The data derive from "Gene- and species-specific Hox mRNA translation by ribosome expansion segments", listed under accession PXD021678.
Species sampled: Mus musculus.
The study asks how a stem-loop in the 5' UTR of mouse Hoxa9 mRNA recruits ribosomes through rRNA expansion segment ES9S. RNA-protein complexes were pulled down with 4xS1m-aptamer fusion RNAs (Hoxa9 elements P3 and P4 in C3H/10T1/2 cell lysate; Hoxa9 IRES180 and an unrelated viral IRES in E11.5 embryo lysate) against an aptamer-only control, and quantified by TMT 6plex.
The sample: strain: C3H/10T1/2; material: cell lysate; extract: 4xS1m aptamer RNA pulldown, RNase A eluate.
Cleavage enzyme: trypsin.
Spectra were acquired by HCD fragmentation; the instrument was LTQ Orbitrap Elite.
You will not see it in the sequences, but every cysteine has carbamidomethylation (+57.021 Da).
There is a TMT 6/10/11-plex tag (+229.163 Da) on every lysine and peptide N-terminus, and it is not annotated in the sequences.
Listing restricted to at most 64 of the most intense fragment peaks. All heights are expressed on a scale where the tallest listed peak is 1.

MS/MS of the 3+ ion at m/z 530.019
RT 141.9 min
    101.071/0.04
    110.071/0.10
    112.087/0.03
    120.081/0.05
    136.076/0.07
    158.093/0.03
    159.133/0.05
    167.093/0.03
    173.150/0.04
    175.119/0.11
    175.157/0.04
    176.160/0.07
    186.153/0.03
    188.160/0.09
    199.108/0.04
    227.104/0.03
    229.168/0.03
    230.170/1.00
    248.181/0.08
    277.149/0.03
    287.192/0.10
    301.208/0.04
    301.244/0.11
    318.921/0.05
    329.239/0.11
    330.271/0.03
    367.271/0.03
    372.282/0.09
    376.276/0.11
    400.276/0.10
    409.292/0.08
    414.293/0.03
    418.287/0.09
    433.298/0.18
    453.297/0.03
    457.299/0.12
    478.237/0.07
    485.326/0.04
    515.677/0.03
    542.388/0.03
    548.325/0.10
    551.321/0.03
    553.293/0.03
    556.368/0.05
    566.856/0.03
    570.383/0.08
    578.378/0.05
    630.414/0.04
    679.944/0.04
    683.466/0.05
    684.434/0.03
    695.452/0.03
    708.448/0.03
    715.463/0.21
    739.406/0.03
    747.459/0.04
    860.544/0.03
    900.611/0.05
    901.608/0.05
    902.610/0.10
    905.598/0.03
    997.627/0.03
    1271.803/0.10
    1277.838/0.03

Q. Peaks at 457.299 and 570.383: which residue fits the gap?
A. Measured gap 113.084 versus residue mass 113.084: a match to leucine or isoleucine (L/I).

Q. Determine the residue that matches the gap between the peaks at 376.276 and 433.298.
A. For a gap of 57.022, the match is glycine (G), with residue mass 57.021.

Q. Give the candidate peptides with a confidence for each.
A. VQLIKN(deam)GK (prob. 0.99)

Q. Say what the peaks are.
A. 101.071: imm Q | 230.170: intact tag | 301.244: a_1 | 329.239: b_1 | 376.276: y_1 | 433.298: y_2 | 453.297: y_4++ | 457.299: b_2 | 542.388: a_3 | 548.325: y_3 | 570.383: b_3 | 578.378: b_6++ | 630.414: y_7++ | 683.466: b_4

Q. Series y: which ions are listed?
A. y1, y2, y3, y4 and y7.